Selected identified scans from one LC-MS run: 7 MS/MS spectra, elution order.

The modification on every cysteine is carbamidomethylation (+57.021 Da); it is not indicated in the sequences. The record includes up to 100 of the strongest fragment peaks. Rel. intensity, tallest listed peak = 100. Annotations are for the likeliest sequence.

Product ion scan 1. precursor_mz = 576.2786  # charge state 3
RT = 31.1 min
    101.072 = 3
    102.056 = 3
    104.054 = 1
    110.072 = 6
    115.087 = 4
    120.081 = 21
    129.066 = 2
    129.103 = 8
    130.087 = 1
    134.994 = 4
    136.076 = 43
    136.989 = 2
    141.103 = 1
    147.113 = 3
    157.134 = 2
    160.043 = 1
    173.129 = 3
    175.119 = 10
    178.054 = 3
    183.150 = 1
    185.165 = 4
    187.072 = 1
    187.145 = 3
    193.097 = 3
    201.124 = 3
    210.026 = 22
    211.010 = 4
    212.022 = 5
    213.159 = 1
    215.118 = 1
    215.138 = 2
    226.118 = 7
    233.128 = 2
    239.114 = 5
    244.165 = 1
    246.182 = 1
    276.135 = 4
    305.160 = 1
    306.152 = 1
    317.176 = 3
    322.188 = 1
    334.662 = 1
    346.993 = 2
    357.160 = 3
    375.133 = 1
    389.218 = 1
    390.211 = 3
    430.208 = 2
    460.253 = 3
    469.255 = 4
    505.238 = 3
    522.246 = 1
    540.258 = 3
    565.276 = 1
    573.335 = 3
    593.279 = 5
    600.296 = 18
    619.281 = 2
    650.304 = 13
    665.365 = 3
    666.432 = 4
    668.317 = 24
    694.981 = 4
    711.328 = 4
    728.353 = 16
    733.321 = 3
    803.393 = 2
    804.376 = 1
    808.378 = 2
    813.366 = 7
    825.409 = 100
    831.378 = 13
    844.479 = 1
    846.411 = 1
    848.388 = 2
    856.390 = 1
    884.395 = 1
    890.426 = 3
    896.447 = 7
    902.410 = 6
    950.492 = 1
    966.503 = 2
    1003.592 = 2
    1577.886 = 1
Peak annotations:
175.119 y1 +R
322.188 y2 +F
469.255 y3 +F
600.296 y4 +M
728.353 y5 +Q
825.409 y6 +P
896.447 y7 +A
239.114 b2 +HT
540.258 b5 +PFG
306.152 b6^2 +A
668.317 b7 +G
334.662 b7^2
831.378 b8 +Y
902.410 b9 +A
305.160 y2-NH3
711.328 y5-NH3
808.378 y6-NH3
522.246 b5-H2O
593.279 b6-H2O
650.304 b7-H2O
813.366 b8-H2O
129.066 int. GA
226.118 int. PQ
276.135 int. FGA
357.160 int. PQM
430.208 int. PFGAG
101.072 imm. Q
104.054 imm. M
110.072 imm. H
120.081 imm. F
136.076 imm. Y
Rank 1: HTPFGAGYAPQMFFR
Certainty: near certain
Close rivals: -
Chemical formula: C82H111N21O19S | Matched intensity: 69% | Protein's organism: Acanthamoeba castellanii | Neutral mass: 1725.814 Da

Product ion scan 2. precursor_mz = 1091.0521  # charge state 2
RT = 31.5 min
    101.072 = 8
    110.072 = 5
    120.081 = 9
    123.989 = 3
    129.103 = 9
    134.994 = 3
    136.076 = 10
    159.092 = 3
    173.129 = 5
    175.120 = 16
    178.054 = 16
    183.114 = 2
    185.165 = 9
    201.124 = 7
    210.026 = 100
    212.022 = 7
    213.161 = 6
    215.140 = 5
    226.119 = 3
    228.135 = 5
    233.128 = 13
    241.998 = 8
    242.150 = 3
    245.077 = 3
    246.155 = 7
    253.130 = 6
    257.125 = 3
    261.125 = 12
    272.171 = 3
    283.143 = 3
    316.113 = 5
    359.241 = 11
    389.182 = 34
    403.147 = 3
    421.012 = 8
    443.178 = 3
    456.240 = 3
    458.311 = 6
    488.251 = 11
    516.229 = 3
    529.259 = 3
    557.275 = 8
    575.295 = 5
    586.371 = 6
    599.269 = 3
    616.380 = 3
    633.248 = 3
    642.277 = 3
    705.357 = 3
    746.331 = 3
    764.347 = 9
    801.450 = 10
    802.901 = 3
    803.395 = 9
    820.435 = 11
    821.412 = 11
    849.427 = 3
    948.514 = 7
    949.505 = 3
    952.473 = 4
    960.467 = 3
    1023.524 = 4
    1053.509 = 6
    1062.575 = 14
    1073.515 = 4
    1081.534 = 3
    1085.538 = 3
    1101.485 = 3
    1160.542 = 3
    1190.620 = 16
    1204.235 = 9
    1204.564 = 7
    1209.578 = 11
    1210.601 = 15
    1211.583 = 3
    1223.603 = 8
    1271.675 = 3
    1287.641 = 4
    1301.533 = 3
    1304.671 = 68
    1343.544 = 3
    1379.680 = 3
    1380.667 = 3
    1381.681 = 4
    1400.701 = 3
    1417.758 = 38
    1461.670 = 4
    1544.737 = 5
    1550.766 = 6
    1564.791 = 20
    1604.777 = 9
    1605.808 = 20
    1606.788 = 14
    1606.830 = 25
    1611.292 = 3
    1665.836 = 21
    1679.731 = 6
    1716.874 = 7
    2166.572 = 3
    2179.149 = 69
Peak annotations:
175.120 y1 +R
246.155 y2 +A
359.241 y3 +L
458.311 y4 +V
586.371 y5 +Q
801.450 y7 +SQ
948.514 y8 +F
1062.575 y9 +N
1190.620 y10 +Q
1304.671 y11 +N
1417.758 y12 +I
201.124 b2 +LS
516.229 b5 +DEA
764.347 b7 +TF
1380.667 b12
1287.641 y11-NH3
183.114 b2-H2O
599.269 b6-H2O
746.331 b7-H2O
173.129 a2
316.113 int. DEA
403.147 int. SDEA
101.072 imm. Q
120.081 imm. F
1381.681 b12+i
Rank 1: LSDEATFINQNFSQQVLAR
Certainty: near certain
Close rivals: -
Chemical formula: C95H149N27O32 | Matched intensity: 28% | Protein's organism: Acanthamoeba castellanii | Neutral mass: 2180.090 Da

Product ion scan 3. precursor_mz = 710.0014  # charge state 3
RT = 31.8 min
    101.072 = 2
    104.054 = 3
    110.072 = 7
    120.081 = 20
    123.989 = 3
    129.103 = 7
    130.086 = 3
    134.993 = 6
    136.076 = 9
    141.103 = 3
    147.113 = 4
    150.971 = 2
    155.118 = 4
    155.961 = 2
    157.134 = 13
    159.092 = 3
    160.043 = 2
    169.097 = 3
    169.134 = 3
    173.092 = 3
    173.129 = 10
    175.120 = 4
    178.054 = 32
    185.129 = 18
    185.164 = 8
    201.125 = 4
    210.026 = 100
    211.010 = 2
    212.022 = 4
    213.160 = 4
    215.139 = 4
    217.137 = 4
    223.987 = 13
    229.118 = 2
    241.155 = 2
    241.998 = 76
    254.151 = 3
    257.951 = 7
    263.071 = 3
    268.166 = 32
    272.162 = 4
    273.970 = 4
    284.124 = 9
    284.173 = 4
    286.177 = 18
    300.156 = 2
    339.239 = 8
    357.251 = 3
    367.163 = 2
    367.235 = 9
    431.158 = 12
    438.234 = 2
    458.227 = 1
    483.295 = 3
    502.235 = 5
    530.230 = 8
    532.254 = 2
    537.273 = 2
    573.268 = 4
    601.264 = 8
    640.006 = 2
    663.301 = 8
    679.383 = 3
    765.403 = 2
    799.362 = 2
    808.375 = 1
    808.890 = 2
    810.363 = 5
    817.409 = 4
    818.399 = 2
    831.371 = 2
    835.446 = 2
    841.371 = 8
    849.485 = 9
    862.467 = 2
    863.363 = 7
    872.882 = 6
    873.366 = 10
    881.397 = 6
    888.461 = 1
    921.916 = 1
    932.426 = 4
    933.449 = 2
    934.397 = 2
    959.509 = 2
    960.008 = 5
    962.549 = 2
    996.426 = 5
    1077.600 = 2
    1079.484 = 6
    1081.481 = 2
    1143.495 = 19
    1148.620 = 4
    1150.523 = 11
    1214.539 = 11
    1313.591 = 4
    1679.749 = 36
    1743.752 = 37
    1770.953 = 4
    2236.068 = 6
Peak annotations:
147.113 y1 +K
284.173 y2 +H
532.254 y4 +TM(+15.99)
663.301 y5 +M
810.363 y6 +F
881.397 y7 +A
996.426 y8 +D
1143.495 y9 +F
1214.539 y10 +A
1313.591 y11 +V
1743.752 y15
921.916 y16^2 +V
185.129 b2 +LA
286.177 b3 +T
129.103 y1-H2O
130.086 y1-NH3
932.426 y8-CH4SO
1679.749 y15-CH4SO
863.363 y15-H2O^2
268.166 b3-H2O
367.235 b4-H2O
157.134 a2
254.151 int. ATV-H2O
272.162 int. ATV
284.124 int. PAD
431.158 int. PADM(+15.99)
530.230 int. PADM(+15.99)V
601.264 int. PADM(+15.99)VA
104.054 imm. M
110.072 imm. H
120.081 imm. F
Rank 1: LATVPADM(+15.99)VAFDAFMTM(+15.99)HK
Certainty: very likely
Close rivals: LATVPADM(+15.99)VAFDAFM(+15.99)TMHK (long shot)
Chemical formula: C94H146N22O28S3 | Matched intensity: 42% | Protein's organism: Acanthamoeba castellanii | Neutral mass: 2126.982 Da

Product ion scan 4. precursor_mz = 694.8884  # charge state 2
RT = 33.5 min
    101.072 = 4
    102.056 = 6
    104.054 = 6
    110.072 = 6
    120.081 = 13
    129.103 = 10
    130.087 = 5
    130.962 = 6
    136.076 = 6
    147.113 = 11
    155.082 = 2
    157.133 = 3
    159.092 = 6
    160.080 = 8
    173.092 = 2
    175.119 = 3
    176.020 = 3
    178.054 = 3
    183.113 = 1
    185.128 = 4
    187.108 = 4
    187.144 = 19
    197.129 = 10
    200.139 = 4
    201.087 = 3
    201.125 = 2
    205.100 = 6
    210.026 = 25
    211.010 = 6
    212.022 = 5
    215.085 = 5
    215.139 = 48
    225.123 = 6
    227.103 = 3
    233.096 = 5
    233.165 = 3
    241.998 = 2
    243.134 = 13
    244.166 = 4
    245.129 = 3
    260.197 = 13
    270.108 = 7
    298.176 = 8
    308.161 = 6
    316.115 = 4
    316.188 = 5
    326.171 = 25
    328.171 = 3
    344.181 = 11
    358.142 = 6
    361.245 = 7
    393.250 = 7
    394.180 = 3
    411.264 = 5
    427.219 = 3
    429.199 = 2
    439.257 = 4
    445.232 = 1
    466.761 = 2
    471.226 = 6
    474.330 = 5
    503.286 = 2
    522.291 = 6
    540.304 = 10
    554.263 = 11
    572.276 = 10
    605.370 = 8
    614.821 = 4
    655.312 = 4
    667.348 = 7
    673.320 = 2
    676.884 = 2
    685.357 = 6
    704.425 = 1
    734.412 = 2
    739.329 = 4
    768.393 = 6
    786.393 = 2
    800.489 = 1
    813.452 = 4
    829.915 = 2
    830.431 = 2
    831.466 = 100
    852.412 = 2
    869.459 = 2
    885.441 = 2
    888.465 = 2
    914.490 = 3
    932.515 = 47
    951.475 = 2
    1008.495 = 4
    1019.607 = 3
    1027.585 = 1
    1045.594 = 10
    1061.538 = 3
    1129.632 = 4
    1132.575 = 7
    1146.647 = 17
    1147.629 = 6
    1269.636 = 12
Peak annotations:
147.113 y1 +K
260.197 y2 +I
361.245 y3 +T
474.330 y4 +L
605.370 y5 +M
734.412 y6 +E
831.466 y7 +P
932.515 y8 +T
466.761 y8^2
1045.594 y9 +L
1146.647 y10 +T
243.134 b2 +EL
344.181 b3 +T
129.103 y1-H2O
130.087 y1-NH3
813.452 y7-H2O
1027.585 y9-H2O
225.123 b2-H2O
326.171 b3-H2O
439.257 b4-H2O
540.304 b5-H2O
102.056 a1
215.139 a2
316.188 a3
227.103 int. PE
358.142 int. PEM
471.226 int. PEML
572.276 int. PEMLT
685.357 int. PEMLTI
104.054 imm. M
Rank 1: ELTLTPEMLTIK
Certainty: near certain
Close rivals: -
Chemical formula: C62H109N13O20S | Matched intensity: 55% | Protein's organism: Acanthamoeba castellanii | Neutral mass: 1387.762 Da

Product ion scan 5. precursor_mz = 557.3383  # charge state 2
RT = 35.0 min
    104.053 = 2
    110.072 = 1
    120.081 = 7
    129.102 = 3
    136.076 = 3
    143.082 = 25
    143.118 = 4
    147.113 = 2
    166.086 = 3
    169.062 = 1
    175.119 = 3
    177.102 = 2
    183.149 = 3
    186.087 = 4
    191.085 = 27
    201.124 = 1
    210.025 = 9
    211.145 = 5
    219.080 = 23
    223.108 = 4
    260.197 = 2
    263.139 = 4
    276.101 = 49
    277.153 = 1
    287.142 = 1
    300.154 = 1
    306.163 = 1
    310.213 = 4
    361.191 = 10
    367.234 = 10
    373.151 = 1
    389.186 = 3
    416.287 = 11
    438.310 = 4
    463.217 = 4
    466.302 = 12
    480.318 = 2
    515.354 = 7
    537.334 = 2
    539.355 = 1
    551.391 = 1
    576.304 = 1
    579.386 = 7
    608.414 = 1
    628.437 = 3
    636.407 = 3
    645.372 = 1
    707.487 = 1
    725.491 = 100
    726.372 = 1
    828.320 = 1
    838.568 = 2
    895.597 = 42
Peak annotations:
147.113 y1 +K
260.197 y2 +L
416.287 y4 +GV
515.354 y5 +V
628.437 y6 +L
725.491 y7 +P
838.568 y8 +L
895.597 y9 +G
219.080 b2 +SM
276.101 b3 +G
389.186 b4 +L
129.102 y1-H2O
191.085 a2
361.191 a4
183.149 int. LP-CO
211.145 int. LP
310.213 int. PLV
367.234 int. PLVG
466.302 int. PLVGV
579.386 int. PLVGVL
104.053 imm. M
Rank 1: SMGLPLVGVLK
Certainty: near certain
Close rivals: -
Chemical formula: C51H92N12O13S | Matched intensity: 76% | Protein's organism: Acanthamoeba castellanii | Neutral mass: 1112.662 Da

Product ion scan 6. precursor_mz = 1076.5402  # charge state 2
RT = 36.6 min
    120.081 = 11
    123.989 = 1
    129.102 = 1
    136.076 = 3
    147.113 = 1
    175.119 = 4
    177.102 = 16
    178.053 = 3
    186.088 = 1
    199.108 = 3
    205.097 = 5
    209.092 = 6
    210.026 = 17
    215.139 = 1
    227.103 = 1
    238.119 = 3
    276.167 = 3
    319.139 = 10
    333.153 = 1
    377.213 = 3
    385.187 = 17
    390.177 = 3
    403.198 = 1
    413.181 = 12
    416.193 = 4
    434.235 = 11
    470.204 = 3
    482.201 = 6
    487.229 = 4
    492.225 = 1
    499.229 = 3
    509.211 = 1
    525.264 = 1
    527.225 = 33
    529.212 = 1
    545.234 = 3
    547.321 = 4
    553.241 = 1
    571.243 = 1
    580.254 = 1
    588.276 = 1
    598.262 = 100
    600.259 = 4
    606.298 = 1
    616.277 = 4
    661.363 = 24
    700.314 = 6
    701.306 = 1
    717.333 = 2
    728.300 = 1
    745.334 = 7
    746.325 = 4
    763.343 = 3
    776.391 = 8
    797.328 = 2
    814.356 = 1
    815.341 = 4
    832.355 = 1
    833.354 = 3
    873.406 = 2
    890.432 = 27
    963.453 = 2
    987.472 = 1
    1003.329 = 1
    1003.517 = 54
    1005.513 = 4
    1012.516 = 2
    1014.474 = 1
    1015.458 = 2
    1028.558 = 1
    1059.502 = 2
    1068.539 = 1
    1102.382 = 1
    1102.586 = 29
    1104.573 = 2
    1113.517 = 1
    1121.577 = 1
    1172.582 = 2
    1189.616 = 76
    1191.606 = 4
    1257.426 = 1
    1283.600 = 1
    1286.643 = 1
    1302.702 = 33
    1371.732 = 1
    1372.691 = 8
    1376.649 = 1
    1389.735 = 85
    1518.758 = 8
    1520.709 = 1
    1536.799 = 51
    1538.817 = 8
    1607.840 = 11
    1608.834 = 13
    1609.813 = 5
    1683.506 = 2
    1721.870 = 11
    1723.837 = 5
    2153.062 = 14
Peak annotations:
175.119 y1 +R
276.167 y2 +T
377.213 y3 +T
434.235 y4 +G
547.321 y5 +L
661.363 y6 +N
776.391 y7 +D
890.432 y8 +N
1003.517 y9 +L
1102.586 y10 +V
1189.616 y11 +S
1302.702 y12 +L
1389.735 y13 +S
1536.799 y14 +F
1607.840 y15 +A
1721.870 y16 +N
227.103 b2 +EP
545.234 b5 +GFN
616.277 b6 +A
763.343 b7 +F
963.453 b9 +SL
873.406 y8-NH3
1172.582 y11-NH3
1371.732 y13-H2O
209.092 b2-H2O
413.181 b4-H2O
527.225 b5-H2O
598.262 b6-H2O
745.334 b7-H2O
832.355 b8-H2O
833.354 b8-NH3
199.108 a2
588.276 a6
177.102 int. GF-CO
186.088 int. NA
205.097 int. GF
319.139 int. GFN
333.153 int. FNA
390.177 int. GFNA
416.193 int. PGFN
487.229 int. PGFNA
120.081 imm. F
1608.834 y15+i
Rank 1: EPGFNAFSLSVLNDNLGTTR
Certainty: near certain
Close rivals: -
Chemical formula: C94H146N26O32 | Matched intensity: 80% | Protein's organism: Acanthamoeba castellanii | Neutral mass: 2151.066 Da

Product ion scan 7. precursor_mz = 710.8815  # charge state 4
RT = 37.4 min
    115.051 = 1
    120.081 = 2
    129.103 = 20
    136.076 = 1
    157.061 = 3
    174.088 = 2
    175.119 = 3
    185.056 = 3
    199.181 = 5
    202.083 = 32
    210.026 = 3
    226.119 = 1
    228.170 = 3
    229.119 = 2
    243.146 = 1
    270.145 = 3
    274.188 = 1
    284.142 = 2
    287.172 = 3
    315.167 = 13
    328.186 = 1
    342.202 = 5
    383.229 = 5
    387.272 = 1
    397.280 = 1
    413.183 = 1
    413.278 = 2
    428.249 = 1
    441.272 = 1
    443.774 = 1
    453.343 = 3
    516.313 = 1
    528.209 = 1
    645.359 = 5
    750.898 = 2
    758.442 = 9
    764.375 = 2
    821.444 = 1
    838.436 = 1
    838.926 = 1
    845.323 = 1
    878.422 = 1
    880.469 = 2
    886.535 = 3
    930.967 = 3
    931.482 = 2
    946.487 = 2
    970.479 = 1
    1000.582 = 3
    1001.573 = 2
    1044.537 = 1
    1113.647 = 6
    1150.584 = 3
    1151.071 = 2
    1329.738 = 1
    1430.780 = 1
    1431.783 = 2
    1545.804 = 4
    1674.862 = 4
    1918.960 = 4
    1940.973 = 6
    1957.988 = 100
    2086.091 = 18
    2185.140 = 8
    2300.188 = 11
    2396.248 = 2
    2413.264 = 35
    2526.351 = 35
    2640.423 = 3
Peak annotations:
175.119 y1 +R
274.188 y2 +V
387.272 y3 +L
516.313 y4 +E
645.359 y5 +E
758.442 y6 +L
886.535 y7 +K
443.774 y7^2
1000.582 y8 +N
1113.647 y9 +L
1329.738 y11 +TD
1430.780 y12 +T
1545.804 y13 +D
1674.862 y14 +E
930.967 y15^2 +W
1957.988 y16 +P
2086.091 y17 +K
2185.140 y18 +V
2300.188 y19 +D
1150.584 y19^2
2413.264 y20 +L
2526.351 y21 +I
880.469 y22^3 +I
202.083 b2 +SN
315.167 b3 +I
428.249 b4 +I
1940.973 y16-NH3
970.479 y16-H2O^2
2396.248 y20-NH3
185.056 b2-NH3
174.088 a2
287.172 a3
228.170 int. VK
229.119 int. LD
243.146 int. NK
284.142 int. PW
328.186 int. LDV
342.202 int. ILD
413.183 int. PWE
441.272 int. ILDV
528.209 int. PWED
1431.783 y12+i
Rank 1: SNIILDVKPWEDTTDLNKLEELVR
Certainty: near certain
Close rivals: -
Chemical formula: C126H206N32O42 | Matched intensity: 82% | Protein's organism: Acanthamoeba castellanii | Neutral mass: 2839.497 Da

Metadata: Derived from Acanthamoeba castellanii str. Neff. Recorded for this sample: strain: Neff; material: purified mature cyst walls. The peptides result from digestion with trypsin.